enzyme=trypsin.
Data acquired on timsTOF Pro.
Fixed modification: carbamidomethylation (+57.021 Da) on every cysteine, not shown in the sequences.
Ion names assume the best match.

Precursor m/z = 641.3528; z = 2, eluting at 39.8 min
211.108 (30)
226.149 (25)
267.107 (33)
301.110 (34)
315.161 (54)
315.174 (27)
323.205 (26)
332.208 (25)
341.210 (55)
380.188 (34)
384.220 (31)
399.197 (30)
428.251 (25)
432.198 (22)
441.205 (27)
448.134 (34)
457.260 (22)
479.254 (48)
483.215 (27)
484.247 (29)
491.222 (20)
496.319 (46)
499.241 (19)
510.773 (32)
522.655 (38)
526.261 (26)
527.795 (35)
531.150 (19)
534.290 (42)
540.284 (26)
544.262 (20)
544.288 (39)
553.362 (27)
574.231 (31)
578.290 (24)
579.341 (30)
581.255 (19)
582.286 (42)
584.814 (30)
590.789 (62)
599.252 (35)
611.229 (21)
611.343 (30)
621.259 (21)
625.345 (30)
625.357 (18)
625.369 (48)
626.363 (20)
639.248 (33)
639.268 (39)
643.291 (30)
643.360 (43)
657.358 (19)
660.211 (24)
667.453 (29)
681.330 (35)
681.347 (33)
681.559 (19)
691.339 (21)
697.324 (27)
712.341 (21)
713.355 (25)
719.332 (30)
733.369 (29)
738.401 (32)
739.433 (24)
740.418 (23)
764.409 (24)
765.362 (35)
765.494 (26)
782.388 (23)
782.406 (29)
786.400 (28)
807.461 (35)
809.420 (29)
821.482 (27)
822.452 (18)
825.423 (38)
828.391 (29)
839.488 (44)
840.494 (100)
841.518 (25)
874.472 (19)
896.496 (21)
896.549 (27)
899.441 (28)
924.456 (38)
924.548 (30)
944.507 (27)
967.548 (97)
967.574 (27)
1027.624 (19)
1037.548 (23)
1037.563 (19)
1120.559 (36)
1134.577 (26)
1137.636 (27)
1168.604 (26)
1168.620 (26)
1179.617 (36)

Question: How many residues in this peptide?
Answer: The peptide is 11 residues long.

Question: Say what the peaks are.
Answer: 496.319 (y4+), 625.369 (y5+), 839.488 (y7+), 967.548 (y8+), 527.795 (y9++), 1168.620 (y10+), 584.814 (y10++), 315.161 (b3+), 544.262 (b5+), 657.358 (b6+), 786.400 (b7+), 821.482 (y7-H2O+), 822.452 (y7-NH3+), 1037.563 (y9-NH3+), 211.108 (b2-NH3+), 526.261 (b5-H2O+)

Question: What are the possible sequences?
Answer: INSQTIEHIVK
Match probability: 99%
Runners-up: none in contention